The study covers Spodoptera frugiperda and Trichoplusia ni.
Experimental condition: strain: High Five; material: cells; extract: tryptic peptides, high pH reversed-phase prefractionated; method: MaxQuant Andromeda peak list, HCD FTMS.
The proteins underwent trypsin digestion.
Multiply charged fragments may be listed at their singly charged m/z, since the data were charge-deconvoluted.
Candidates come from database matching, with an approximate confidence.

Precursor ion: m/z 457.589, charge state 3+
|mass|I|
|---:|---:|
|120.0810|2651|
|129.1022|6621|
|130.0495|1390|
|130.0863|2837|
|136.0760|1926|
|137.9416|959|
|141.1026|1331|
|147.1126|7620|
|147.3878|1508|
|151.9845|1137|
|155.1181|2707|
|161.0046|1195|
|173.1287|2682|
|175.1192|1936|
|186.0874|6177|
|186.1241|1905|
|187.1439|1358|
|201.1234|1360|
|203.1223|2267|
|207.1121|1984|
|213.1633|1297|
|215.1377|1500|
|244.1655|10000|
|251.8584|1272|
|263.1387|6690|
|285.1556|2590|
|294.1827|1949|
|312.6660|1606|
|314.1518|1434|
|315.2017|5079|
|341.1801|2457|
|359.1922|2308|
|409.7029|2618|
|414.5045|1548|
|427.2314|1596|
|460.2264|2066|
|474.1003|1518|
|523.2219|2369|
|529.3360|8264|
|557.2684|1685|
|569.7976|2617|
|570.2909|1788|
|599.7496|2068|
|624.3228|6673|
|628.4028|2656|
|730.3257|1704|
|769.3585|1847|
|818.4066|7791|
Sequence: ANVVTEEVTIAPK [almost certain, 99%]
Calculated mass: 1369.7453 Da | Explained intensity: 37% | Bonds covered: 7 of 12 | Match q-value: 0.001 | Neutral mass: 1369.745 Da
Peak assignments: 129.10 y(1)-H2O, 130.09 y(1)-NH3, 147.11 y(1), 186.09 b(2), 244.17 y(2), 285.16 b(3), 315.20 y(3), 529.34 y(5), 628.40 y(6)